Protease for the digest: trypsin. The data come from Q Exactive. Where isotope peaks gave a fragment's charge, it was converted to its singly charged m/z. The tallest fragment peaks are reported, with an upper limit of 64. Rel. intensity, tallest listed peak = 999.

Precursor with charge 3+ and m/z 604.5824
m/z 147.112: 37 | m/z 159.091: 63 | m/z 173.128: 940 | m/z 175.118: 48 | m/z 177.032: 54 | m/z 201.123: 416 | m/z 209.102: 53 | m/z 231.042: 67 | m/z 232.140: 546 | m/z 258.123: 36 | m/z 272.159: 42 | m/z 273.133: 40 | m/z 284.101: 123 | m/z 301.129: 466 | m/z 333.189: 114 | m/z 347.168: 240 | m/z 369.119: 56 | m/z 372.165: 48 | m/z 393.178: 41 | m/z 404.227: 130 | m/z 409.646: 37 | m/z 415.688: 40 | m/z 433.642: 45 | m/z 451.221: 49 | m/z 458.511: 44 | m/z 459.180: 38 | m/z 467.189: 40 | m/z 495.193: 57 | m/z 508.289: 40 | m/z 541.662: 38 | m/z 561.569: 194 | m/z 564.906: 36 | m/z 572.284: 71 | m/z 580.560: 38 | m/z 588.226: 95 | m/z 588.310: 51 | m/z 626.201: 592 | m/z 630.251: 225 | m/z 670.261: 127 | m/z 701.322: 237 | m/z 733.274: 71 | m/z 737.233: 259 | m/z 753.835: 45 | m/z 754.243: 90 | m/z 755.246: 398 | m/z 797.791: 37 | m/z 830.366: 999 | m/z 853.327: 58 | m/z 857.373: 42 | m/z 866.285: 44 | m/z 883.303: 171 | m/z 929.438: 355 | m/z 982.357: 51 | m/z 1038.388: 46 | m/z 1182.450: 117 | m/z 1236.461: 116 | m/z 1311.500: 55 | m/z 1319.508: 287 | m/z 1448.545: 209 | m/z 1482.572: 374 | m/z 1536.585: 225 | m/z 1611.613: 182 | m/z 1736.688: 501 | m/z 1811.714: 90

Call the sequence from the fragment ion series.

The neutral mass calculated from the precursor m/z 604.5824 and charge 3+ is 1810.725 Da.

Starting from water plus a proton (19.018), the y series reads from the C-terminus:
y1 175.118: +156.100 = R
y2 232.140: +57.022 = G
y3 347.168: +115.028 = D
y4 755.246: +408.078 = C(+305.07)
y5 883.303: +128.057 = Q
y6 982.357: +99.054 = V
y ion 1448.545: +466.188 = an unresolved gap
y ion 1611.613: +163.068 = Y
Taking the last y ion from MH+ leaves 200.12 = maybe L/I + S, or T + V; order not shown

Reading the b ions from the N-terminus, with a proton (1.007) as the start:
b2 201.123: +200.116 = maybe L/I + S, or T + V; order not shown
b ion 572.284: +371.161 = an unresolved gap
b ion 701.322: +129.038 = E
b ion 830.366: +129.044 = E
b ion 929.438: +99.072 = V

b 572.284 plus y 1448.545 differs from the neutral mass plus two protons by 208.09 = maybe A + H; order not shown

Sequence with mass gaps: {200.116}Y{208.09}EEVQC(+305.07)DGR.

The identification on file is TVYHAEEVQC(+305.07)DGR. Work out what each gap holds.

TV accounts for the 200.116 gap (calc. 200.116).
HA accounts for the 208.09 gap (calc. 208.096).
Total: 1810.725 Da calculated, 1810.725 Da from the precursor.

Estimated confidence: 90%
What each peak is: {"173.13": "a2", "175.12": "y1", "201.12": "b2", "209.10": "int. HA", "232.14": "y2", "273.13": "int. YH-CO", "301.13": "int. YH", "347.17": "y3", "369.12": "y4-H2O²⁺", "372.17": "int. YHA", "415.69": "b7²⁺", "433.64": "y5-NH3²⁺", "467.19": "int. HAEE", "572.28": "b5", "701.32": "b6", "737.23": "y4-H2O", "755.25": "y4", "797.79": "y11-NH3²⁺", "830.37": "b7", "866.29": "y5-NH3", "883.30": "y5", "929.44": "b8", "982.36": "y6", "1311.50": "y9", "1448.55": "y10", "1611.61": "y11"}